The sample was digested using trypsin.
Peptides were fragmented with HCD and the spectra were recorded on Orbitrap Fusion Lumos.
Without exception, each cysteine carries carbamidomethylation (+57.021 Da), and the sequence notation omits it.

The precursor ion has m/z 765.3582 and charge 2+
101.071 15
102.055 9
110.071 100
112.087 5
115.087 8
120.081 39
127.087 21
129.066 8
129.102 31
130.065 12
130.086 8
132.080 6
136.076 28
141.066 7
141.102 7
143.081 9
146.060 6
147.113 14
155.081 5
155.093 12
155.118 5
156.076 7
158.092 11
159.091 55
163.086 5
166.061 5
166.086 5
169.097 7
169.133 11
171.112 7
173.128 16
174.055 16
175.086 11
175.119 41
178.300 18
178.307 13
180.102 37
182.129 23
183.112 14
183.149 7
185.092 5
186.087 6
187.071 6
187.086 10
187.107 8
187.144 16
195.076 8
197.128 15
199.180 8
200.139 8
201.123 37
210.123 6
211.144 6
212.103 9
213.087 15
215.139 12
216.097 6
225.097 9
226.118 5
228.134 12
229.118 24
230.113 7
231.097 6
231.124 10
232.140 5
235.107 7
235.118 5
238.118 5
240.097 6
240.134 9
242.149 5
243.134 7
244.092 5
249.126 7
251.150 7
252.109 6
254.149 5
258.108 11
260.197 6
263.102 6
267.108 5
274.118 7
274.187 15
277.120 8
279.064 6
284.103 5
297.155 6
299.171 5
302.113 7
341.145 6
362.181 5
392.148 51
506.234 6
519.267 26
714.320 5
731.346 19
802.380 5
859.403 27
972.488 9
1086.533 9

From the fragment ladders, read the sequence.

The precursor sits at m/z 765.3582 with charge 2+, so the neutral mass is 1528.702 Da.

We read the y series from the C-terminus, starting from water plus a proton (19.018):
y1 175.119: +156.101 = R
y2 232.140: +57.021 = G
y4 519.267: +287.127 = a gap, perhaps M + R, or T + W
y6 731.346: +212.079 = a gap, perhaps D + P
y7 802.380: +71.034 = A
y8 859.403: +57.023 = G
y9 972.488: +113.085 = L/I
y10 1086.533: +114.045 = N
What is left from the last y ion to MH+: 443.18 = a stretch of undetermined residues

Reading the b ions from the N-terminus, with a proton (1.007) as the start:
b2 143.081: +142.074 = a gap consistent with A + A
b3 258.108: +115.027 = D

Between the cleavages of b 258.108 and y 1086.533, by the precursor mass: 186.08 = W

From these steps alone: [gap 142.074]DWNLGA[gap 212.079][gap 287.127]GR. L = Leu or Ile.

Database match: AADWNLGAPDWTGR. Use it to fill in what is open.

142.074 = AA (calculated 142.074)
212.079 = PD (calculated 212.080)
287.127 = WT (calculated 287.127)
Calculated mass 1528.706 Da; observed 1528.702 Da.

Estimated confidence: confident
Assigned peaks: 175.119 y1+ | 232.140 y2+ | 519.267 y4+ | 731.346 y6+ | 802.380 y7+ | 859.403 y8+ | 972.488 y9+ | 1086.533 y10+ | 143.081 b2+ | 258.108 b3+ | 158.092 y1-NH3+ | 714.320 y6-NH3+ | 240.097 b3-H2O+ | 115.087 a2+ | 230.113 a3+ | 226.118 int GAP | 242.149 int LGA | 341.145 int GAPD | 112.087 immonium R-NH3 | 159.091 immonium W